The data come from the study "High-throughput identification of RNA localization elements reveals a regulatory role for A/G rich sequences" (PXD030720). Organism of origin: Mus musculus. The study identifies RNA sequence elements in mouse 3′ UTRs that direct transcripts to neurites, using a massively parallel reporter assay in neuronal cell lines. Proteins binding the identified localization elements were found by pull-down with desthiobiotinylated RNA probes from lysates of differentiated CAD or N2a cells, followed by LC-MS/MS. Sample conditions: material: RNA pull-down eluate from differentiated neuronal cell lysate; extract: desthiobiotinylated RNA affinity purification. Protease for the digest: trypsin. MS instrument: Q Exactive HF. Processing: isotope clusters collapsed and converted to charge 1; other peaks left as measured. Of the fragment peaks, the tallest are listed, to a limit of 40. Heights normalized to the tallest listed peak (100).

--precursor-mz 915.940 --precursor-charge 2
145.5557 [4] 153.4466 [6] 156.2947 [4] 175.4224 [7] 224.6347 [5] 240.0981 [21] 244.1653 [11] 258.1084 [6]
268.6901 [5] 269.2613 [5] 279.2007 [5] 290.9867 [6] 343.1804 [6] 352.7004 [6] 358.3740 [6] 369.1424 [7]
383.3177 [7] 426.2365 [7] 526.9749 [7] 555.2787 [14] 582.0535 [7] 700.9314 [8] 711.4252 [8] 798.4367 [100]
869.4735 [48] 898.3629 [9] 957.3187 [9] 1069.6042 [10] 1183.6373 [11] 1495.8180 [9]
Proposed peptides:
#1 EQESSSGGSLAPTVQEPK: 0.90
PTMs: none | Molecular formula: C75H123N21O32 | Theoretical neutral mass: 1829.8643 Da | Explained intensity: 62% | Bond coverage: 5 of 17 | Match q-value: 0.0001 | Source protein: Protein disulfide-isomerase TMX3 (Tmx3, Q8BXZ1) | Order not shown by the fragments: E1-Q2, E3-S6, G7-L10, P12-E16, P17-K18
Annotation: y7 (798.4367), y8 (869.4735), b2-H2O (240.0981), internal PTVQE (555.2787), y2 (244.1653), y12 (1183.6373), internal PTVQ (426.2365), b3-H2O (369.1424), b2 (258.1084)